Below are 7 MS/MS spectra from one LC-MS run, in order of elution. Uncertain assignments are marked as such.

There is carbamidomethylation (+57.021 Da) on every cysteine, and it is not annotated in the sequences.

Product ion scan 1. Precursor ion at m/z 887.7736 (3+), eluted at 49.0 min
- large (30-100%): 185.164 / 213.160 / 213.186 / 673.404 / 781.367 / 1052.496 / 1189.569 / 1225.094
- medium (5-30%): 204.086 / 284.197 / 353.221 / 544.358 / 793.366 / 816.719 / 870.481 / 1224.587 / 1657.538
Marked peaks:
m/z 781.367: y6
m/z 1052.496: y18++
m/z 1224.587: y21++ +ACI
m/z 816.719: y21+++
m/z 213.160: b2 +VI
m/z 284.197: b3 +A
m/z 185.164: a2
m/z 1225.094: y21++ isotope
Candidates, best first:
#1 VIACIGEKLDEREAGHTEAVCFR with an M+1 precursor [60%]
Neutral mass: 2660.299 Da (M+1 peak)

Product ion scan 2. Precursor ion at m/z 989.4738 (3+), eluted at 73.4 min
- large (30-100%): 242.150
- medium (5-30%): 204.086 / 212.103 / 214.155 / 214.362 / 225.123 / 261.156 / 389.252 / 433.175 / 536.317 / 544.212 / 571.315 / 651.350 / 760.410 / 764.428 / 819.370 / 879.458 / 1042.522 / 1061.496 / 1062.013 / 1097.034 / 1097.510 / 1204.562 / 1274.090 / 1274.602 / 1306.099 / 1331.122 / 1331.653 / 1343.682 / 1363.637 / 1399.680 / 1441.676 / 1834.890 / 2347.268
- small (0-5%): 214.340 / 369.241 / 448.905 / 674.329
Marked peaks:
m/z 261.156: y2 +NK
m/z 389.252: y3 +K
m/z 536.317: y4 +F
m/z 651.350: y5 +D
m/z 764.428: y6 +L
m/z 879.458: y7 +D
m/z 1042.522: y8 +Y
m/z 1399.680: y11 +DEL
m/z 1834.890: y14 +FCK
m/z 1061.496: y17++ +ASE
m/z 1306.099: y22++
m/z 242.150: b2 +IQ
m/z 674.329: b6
m/z 1274.090: y22-CH4SO++
m/z 225.123: b2-NH3
m/z 214.155: a2
m/z 433.175: int. IGM(+15.99)D
m/z 1274.602: y22-CH4SO++ isotope
Candidates, best first:
#1 IQIGM(+15.99)DVAASEFCKDELYDLDFKNK with an M+1 precursor [99%]
Calculated mass: 2964.3885 Da | Cleavages seen: 13 of 24 | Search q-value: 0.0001 | Neutral mass: 2965.400 Da (M+1 peak) | Residues whose order the peaks leave open: I1-Q2, G4-D6, V7-A8, A9-E11, F12-K14, D15-L17, N24-K25

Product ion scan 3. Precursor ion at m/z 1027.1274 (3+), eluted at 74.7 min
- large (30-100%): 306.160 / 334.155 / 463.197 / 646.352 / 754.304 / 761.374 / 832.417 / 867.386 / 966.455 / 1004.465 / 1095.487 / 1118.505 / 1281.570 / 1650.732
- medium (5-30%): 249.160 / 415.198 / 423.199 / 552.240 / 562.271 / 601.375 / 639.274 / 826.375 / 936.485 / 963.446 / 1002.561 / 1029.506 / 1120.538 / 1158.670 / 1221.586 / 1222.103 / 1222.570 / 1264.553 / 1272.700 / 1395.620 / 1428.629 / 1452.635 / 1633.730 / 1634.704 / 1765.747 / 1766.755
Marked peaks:
m/z 646.352: y5
m/z 761.374: y6 +D
m/z 832.417: y7 +A
m/z 1004.465: y9 +GD
m/z 1118.505: y10 +N
m/z 1281.570: y11 +Y
m/z 1395.620: y12 +N
m/z 1452.635: y13 +G
m/z 1650.732: y15 +PT
m/z 1765.747: y16 +D
m/z 334.155: b2 +FW
m/z 463.197: b3 +E
m/z 562.271: b4 +V
m/z 1428.629: b12
m/z 1264.553: y11-NH3
m/z 306.160: a2
m/z 415.198: int. WEV
m/z 423.199: int. HGID
m/z 1766.755: y16 isotope
Candidates, best first:
#1 FWEVISDEHGIDPTGNYNGDADTQLER with an M+1 precursor [99%]
Calculated mass: 3077.3639 Da | Cleavages seen: 13 of 26 | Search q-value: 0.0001 | Neutral mass: 3078.360 Da (M+1 peak) | Residues whose order the peaks leave open: F1-W2, I5-I11, P13-T14, G19-D20, T23-R27

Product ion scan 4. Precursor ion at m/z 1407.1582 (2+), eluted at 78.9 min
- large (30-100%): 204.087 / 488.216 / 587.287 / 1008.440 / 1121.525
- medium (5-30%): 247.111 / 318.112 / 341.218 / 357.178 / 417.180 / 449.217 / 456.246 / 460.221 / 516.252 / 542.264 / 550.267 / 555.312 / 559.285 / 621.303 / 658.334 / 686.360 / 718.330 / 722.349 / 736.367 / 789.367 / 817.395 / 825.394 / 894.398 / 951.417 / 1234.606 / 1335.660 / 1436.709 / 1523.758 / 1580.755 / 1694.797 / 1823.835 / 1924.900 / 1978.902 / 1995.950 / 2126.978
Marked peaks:
m/z 449.217: y4
m/z 550.267: y5 +T
m/z 621.303: y6 +A
m/z 722.349: y7 +T
m/z 894.398: y9 +GD
m/z 951.417: y10 +G
m/z 1008.440: y11 +G
m/z 1121.525: y12 +I
m/z 1234.606: y13 +I
m/z 1335.660: y14 +T
m/z 1436.709: y15 +T
m/z 1523.758: y16 +S
m/z 1580.755: y17 +G
m/z 1694.797: y18 +N
m/z 1823.835: y19 +E
m/z 1924.900: y20 +T
m/z 1995.950: y21 +A
m/z 2126.978: y22 +M
m/z 417.180: b4
m/z 488.216: b5 +A
m/z 587.287: b6 +V
m/z 686.360: b7 +V
m/z 817.395: b8 +M
m/z 1978.902: y21-NH3
m/z 460.221: a5
m/z 318.112: int. MDA
m/z 341.218: int. IIGG
Candidates, best first:
#1 AVMDAVVMATENGSTTIIGGGDTATCAAK with an M+1 precursor [99%]
Calculated mass: 2811.3089 Da | Cleavages seen: 21 of 28 | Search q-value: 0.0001 | Neutral mass: 2812.302 Da (M+1 peak) | Residues whose order the peaks leave open: A1-D4, G21-D22, C26-K29

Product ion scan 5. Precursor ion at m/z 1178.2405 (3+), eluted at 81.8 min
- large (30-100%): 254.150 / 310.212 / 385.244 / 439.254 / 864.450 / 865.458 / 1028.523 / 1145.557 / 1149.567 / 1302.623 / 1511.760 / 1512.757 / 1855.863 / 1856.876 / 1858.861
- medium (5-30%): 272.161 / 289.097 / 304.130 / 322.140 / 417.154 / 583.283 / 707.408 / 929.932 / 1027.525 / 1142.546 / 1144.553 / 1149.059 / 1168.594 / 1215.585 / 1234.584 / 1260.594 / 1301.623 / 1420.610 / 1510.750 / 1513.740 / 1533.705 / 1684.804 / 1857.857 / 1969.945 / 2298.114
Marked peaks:
m/z 707.408: y6
m/z 1145.557: y10
m/z 1260.594: y11 +D
m/z 1420.610: y12 +C
m/z 1533.705: y13 +L
m/z 1858.861: y16 +PEV
m/z 929.932: y16++
m/z 1149.059: y20++
m/z 322.140: b3 +YAS
m/z 1234.584: b11
m/z 304.130: b3-H2O
m/z 254.150: int. ASI-H2O
m/z 272.161: int. ASI
m/z 310.212: int. LVP
m/z 417.154: int. CQQ
m/z 439.254: int. PIVE
m/z 1149.567: y20++ isotope
Candidates, best first:
#1 YASICQQNGLVPIVEPEVLCDGEHDLFTAQK with an M+2 precursor [90%]
Calculated mass: 3529.6858 Da | Cleavages seen: 8 of 30 | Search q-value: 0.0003 | Neutral mass: 3531.700 Da (M+2 peak) | Residues whose order the peaks leave open: Y1-S3, I4-V11, P12-E15, P16-V18, G22-D25, L26-K31

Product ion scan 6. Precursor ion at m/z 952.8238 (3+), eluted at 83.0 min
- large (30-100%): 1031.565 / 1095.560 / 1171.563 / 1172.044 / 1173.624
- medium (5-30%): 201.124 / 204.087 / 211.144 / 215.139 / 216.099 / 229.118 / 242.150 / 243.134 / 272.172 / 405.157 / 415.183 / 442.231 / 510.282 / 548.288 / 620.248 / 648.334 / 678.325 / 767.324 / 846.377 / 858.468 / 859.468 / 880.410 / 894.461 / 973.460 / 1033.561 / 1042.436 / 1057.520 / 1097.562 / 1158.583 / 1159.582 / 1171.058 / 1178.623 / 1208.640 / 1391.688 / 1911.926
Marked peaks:
m/z 272.172: y2 +PR
m/z 510.282: y4 +TH
m/z 1095.560: y9
m/z 548.288: y9++
m/z 1208.640: y10 +I
m/z 242.150: b3 +ALG
m/z 442.231: b5 +AE
m/z 1031.565: y9-CH4SO
Candidates, best first:
#1 ALGAELNVLPFCSQFIPM(+15.99)EVITHPR with an M+1 precursor [75%]
#2 ALGAELN(+0.98)VLPFCSQFIPM(+15.99)EVITHPR [10%]
Neutral mass: 2855.450 Da (M+1 peak)

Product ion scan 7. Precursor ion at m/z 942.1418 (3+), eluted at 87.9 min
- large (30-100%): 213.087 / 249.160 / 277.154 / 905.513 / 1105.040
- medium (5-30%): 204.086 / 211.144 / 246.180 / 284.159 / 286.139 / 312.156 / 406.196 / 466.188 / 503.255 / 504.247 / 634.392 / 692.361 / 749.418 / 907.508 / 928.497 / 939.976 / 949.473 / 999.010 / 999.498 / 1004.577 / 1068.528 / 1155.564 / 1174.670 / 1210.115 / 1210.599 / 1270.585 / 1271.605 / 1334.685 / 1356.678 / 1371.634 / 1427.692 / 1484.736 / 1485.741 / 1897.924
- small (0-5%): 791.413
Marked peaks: no ion series assigned
Candidates, best first: unassigned
Neutral mass: 2823.404 Da

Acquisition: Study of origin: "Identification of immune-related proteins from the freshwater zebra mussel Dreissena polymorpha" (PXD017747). Taxonomy: Dreissena polymorpha. The digestion used trypsin. The peptides were measured on Q Exactive HF.